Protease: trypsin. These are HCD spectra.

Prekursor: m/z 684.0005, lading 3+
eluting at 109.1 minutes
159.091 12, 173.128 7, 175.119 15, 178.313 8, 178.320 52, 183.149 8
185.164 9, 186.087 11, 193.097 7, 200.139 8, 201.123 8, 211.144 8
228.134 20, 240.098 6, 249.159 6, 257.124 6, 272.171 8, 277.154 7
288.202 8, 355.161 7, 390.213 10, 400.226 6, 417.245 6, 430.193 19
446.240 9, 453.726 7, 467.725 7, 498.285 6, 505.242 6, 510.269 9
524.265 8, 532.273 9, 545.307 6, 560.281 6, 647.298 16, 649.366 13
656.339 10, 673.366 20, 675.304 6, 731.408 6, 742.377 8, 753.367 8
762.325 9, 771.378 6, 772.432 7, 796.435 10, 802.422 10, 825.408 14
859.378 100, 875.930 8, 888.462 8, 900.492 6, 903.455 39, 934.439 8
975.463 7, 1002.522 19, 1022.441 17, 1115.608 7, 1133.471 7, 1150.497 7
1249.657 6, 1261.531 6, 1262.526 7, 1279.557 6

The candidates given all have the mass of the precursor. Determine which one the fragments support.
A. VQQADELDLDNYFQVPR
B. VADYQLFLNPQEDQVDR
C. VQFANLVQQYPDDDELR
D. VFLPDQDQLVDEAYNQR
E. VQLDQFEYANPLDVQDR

Select C (VQFANLVQQYPDDDELR). Ion types: b and y; matched: 3 for A, 1 for B, 16 for C, 1 for D and 2 for E.

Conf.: near certain
Assigned peaks:
y1: 175.119
y2: 288.202
y3: 417.245
y4: 532.273
y5: 647.298
y6: 762.325
y7: 859.378
y7++: 430.193
y8: 1022.441
y9: 1150.497
b2: 228.134
b4: 446.240
b5: 560.281
b6: 673.366
b7: 772.432
b8: 900.492
y9-NH3: 1133.471
y10-NH3: 1261.531
b6-NH3: 656.339
a2: 200.139
internal-AN: 186.087
internal-QQ: 257.124
y10-NH3 isotope: 1262.526